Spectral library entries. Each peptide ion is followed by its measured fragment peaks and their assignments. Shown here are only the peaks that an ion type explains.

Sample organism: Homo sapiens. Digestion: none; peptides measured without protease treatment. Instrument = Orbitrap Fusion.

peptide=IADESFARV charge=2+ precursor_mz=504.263
84.043; 3 <imm E-18> | 86.097; 35 <imm L/I> | 120.081; 2 <imm F> | 157.133; 8 <a(2)> | 185.129; 8 <b(2)> | 257.161; 1 <y(2)-17> | 274.188; 1 <y(2)> | 300.156; 3 <b(3)> |
345.225; 2 <y(3)> | 492.293; 4 <y(4)> | 579.326; 11 <y(5)> | 690.357; 1 <y(6)-18> | 708.368; 11 <y(6)> | 823.394; 38 <y(7)> | 890.438; 5 <b(8)> | 894.431; 26 <y(8)> |
1007.517; 100 <parent>
Chance of being right: 99%

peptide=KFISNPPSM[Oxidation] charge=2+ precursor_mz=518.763
84.081; 15 <imm K-17> | 86.097; 18 <imm L/I> | 166.053; 16 <y(1)> | 253.086; 7 <y(2)> | 286.141; 4 <y(3)-64> | 350.139; 8 <y(3)> | 383.193; 8 <y(4)-64> | 389.255; 6 <b(3)> |
429.181; 6 <y(4)-18> | 447.191; 69 <y(4)> | 561.233; 3 <y(5)> | 572.320; 3 <b(5)-18> | 573.304; 26 <b(5)-17> | 590.331; 37 <b(5)> | 648.266; 5 <y(6)> | 687.382; 8 <b(6)> |
871.475; 11 <b(8)> | 1036.518; 100 <parent>
Chance of being right: 99%